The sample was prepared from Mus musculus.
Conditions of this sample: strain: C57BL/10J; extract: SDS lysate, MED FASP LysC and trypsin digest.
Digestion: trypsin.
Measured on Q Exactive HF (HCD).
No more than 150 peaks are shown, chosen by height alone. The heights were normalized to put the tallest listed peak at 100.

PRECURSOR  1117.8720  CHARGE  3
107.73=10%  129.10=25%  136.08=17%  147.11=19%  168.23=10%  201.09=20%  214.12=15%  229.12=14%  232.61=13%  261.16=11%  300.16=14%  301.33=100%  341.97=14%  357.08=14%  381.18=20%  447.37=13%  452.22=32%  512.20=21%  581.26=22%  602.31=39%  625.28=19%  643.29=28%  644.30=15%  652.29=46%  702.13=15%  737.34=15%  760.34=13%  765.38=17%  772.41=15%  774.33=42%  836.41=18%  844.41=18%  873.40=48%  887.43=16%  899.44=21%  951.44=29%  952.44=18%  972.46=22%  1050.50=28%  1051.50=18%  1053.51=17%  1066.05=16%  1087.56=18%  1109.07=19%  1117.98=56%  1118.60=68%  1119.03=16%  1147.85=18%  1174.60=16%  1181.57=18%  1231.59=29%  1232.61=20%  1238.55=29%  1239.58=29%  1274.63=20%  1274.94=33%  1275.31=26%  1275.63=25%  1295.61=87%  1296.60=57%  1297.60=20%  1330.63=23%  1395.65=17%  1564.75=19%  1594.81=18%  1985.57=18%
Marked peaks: y1 +K = 147.11, y3 +M[Oxidation]S = 381.18, y4 +A = 452.22, y5 +E = 581.26, y6 +A = 652.29, y7 +I = 765.38, y8 +A = 836.41, y9 +D = 951.44, y10 +V = 1050.50, y11 +M = 1181.57, y13 +GG = 1295.61, y16 +GLV = 1564.75, b2 +EA = 201.09, b3 +V = 300.16, b6 +DDI = 643.29, b7 +M = 774.33, b8 +V = 873.40, b12 = 1330.63, y1-H2O = 129.10, y25-NH3^2 = 1231.59, b5-H2O = 512.20, b6-H2O = 625.28, internal VGG = 214.12, internal DI = 229.12, b6 13C = 644.30, y9 13C = 952.44, y10 13C = 1051.50
Top hit: EAVDDIMVTLNEAASEVGLVGGMVDAIAEAM[Oxidation]SK
Probability correct: 0.99
Theoretical neutral mass: 3350.5932 Da
Cleavages seen: 18 of 32
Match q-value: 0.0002
Protein: Talin 2 (Tln2, A0A1L1SQ51)
Location: 1808-1840
Species: Mus musculus
Observed mass: 3350.594 Da
Order not fixed by the main ion series: E1-A2, D4-I6, T9-E12, A13-V17, G18-V20, M31-S32